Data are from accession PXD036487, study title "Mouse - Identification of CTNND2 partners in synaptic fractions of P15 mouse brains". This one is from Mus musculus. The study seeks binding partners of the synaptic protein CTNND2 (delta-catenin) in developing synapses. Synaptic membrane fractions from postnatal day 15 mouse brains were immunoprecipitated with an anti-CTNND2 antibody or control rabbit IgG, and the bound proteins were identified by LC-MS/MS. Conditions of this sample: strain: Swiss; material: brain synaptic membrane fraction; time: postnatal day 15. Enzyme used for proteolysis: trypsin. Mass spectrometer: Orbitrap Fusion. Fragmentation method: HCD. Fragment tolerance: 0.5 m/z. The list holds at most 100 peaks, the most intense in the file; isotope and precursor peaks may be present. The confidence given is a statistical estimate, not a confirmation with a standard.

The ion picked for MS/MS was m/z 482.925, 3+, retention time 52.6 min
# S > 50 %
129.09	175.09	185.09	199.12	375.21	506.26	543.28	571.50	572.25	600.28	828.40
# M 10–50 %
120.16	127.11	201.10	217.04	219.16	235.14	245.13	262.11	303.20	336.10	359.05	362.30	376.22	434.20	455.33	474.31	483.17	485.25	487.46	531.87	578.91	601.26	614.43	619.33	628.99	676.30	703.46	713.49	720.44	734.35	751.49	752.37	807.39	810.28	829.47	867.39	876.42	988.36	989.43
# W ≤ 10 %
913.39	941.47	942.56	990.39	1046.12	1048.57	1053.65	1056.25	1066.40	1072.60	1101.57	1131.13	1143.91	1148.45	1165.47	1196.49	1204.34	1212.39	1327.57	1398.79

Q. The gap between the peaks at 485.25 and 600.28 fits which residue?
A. The gap comes to 115.03. The residue that fits is aspartate (D), residue mass 115.03.

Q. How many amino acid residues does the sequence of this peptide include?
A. 12 amino acid residues.

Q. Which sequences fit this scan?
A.
1) KINEDIDLMISR 0.99

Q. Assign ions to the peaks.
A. [(506.26, "y4"), (375.21, "y3"), (175.09, "y1"), (828.40, "b7"), (600.28, "b5"), (262.11, "y2"), (245.13, "y2-NH3"), (619.33, "y5"), (829.47, "b7 13C"), (376.22, "y3 13C"), (734.35, "y6"), (485.25, "b4"), (810.28, "b7-H2O"), (601.26, "b5 13C"), (713.49, "b6"), (941.47, "b8"), (1072.60, "b9")]

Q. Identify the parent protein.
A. Myocyte-specific enhancer factor 2C (Mef2c, Q8CFN5), residues 119 to 130.

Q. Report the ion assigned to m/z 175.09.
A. m/z 175.09 = y1; the last residue (R), charge 1+.

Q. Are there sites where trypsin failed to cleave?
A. 1, C-terminal to K1.

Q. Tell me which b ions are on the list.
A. b4, b5, b6, b7, b8 and b9.